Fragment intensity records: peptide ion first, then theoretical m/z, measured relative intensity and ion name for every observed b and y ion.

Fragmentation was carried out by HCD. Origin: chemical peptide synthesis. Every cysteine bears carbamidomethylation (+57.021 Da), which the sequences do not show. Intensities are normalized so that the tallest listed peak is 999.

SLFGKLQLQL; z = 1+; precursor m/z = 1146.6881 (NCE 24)
533.308 ... 200 <b5>
646.392 ... 363 <b6>
774.451 ... 439 <b7>
799.504 ... 172 <y7>
887.535 ... 942 <b8>
946.572 ... 119 <y8>
1015.594 ... 999 <b9>

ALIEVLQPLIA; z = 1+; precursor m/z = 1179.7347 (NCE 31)
185.128 ... 218 <b2>
203.139 ... 105 <y2>
298.213 ... 396 <b3>
316.223 ... 19 <y3>
427.255 ... 904 <b4>
526.324 ... 999 <b5>
639.408 ... 266 <b6>
767.466 ... 78 <b7>
864.519 ... 55 <b8>
977.603 ... 24 <b9>

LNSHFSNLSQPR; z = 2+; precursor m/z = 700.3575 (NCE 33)
175.119 ... 309 <y1>
228.134 ... 154 <b2>
272.172 ... 295 <y2>
315.166 ... 42 <b3>
400.230 ... 71 <y3>
452.225 ... 174 <b4>
487.262 ... 209 <y4>
543.278 ... 476 <y9++>
586.794 ... 264 <y10++>
599.294 ... 140 <b5>
600.346 ... 112 <y5>
643.815 ... 139 <y11++>
686.326 ... 55 <b6>
714.389 ... 201 <y6>
800.369 ... 22 <b7>
801.421 ... 884 <y7>
913.453 ... 49 <b8>
948.490 ... 999 <y8>
1085.549 ... 135 <y9>
1172.581 ... 125 <y10>

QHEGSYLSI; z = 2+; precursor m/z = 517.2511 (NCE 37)
110.071 ... 272 <imm. H>
132.102 ... 947 <y1>
219.134 ... 999 <y2>
266.125 ... 216 <b2>
395.167 ... 142 <b3>
539.221 ... 178 <b5>
702.284 ... 434 <b6>
815.368 ... 93 <b7>

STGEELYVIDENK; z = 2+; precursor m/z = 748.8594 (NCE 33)
147.113 ... 221 <y1>
189.087 ... 455 <b2>
246.108 ... 120 <b3>
261.156 ... 477 <y2>
375.151 ... 186 <b4>
390.198 ... 270 <y3>
504.194 ... 160 <b5>
505.225 ... 794 <y4>
617.278 ... 73 <b6>
618.309 ... 830 <y5>
717.378 ... 782 <y6>
780.341 ... 53 <b7>
879.409 ... 67 <b8>
880.441 ... 999 <y7>
993.525 ... 432 <y8>
1122.568 ... 350 <y9>
1251.610 ... 79 <y10>
1308.632 ... 265 <y11>

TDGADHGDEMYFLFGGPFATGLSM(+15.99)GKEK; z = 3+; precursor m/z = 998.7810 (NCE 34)
147.113 ... 158 <y1>
217.082 ... 138 <b2>
461.272 ... 213 <y4>
515.183 ... 99 <b10++>
596.714 ... 140 <b11++>
597.226 ... 174 <b6>
608.307 ... 130 <y5>
641.329 ... 322 <y12++>
654.248 ... 110 <b7>
669.840 ... 92 <y13++>
670.248 ... 93 <b12++>
695.339 ... 338 <y6>
769.275 ... 190 <b8>
771.885 ... 128 <y15++>
865.445 ... 389 <y8>
898.317 ... 399 <b9>
966.492 ... 645 <y9>
1029.358 ... 853 <b10>
1037.530 ... 430 <y10>
1184.598 ... 212 <y11>
1192.421 ... 999 <b11>
1281.651 ... 265 <y12>
1338.672 ... 203 <y13>
1339.490 ... 818 <b12>
1395.694 ... 305 <y14>
1452.574 ... 506 <b13>
1542.762 ... 127 <y15>
1713.685 ... 92 <b16>

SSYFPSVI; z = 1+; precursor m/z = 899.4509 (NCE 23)
231.170 ... 18 <y2>
318.202 ... 7 <y3>
338.135 ... 122 <b3>
415.255 ... 999 <y4>
485.203 ... 108 <b4>
562.324 ... 137 <y5>
582.256 ... 46 <b5>
669.288 ... 34 <b6>
725.387 ... 28 <y6>
768.356 ... 216 <b7>

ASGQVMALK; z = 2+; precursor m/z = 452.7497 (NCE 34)
147.113 ... 552 <y1>
159.076 ... 690 <b2>
216.098 ... 18 <b3>
260.197 ... 535 <y2>
331.234 ... 720 <y3>
344.156 ... 82 <b4>
345.204 ... 39 <y6++>
373.715 ... 5 <y7++>
417.231 ... 14 <y8++>
443.225 ... 57 <b5>
462.274 ... 999 <y4>
561.343 ... 931 <y5>
574.265 ... 108 <b6>
689.401 ... 182 <y6>
746.423 ... 910 <y7>
833.455 ... 394 <y8>